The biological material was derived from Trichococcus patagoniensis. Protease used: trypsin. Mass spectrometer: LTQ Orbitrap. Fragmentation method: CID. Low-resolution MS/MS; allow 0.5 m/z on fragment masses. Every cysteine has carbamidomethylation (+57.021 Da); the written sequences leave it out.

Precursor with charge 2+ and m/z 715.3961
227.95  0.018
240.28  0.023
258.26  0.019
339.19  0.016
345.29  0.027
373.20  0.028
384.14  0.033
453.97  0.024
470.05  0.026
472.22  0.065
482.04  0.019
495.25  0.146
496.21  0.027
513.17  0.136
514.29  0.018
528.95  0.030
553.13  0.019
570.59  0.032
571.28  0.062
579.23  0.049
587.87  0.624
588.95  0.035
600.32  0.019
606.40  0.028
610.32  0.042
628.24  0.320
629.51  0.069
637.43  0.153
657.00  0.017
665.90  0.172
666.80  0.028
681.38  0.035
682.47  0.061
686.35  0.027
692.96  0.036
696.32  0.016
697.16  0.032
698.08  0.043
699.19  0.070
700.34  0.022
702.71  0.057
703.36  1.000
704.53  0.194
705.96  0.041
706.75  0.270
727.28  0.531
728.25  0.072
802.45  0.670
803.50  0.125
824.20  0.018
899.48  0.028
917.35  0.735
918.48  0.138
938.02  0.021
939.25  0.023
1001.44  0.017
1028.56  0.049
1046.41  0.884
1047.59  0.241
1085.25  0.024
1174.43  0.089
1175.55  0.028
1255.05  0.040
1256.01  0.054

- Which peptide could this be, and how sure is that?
  VGVKEDVPNFGLR (99%)

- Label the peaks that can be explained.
  703.36 -> y6, 802.45 -> y7, 917.35 -> y8, 1046.41 -> y9, 1174.43 -> y10, 587.87 -> y10²⁺, 637.43 -> y11²⁺, 665.90 -> y12²⁺, 384.14 -> b4, 513.17 -> b5, 628.24 -> b6, 727.28 -> b7, 686.35 -> y6-NH3, 899.48 -> y8-H2O, 495.25 -> b5-H2O, 610.32 -> b6-H2O, 514.29 -> b5+i, 704.53 -> y6+i, 728.25 -> b7+i, 803.50 -> y7+i, 918.48 -> y8+i, 1047.59 -> y9+i, 1175.55 -> y10+i

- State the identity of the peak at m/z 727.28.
  The m/z 727.28 peak is b7, meaning the first 7 residues (VGVKEDV), charge 1+.

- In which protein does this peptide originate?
  Amino acid ABC transporter substrate-binding protein (PAAT family) (C8U37_11425, A0A2T5IHG3), residues 56 to 68.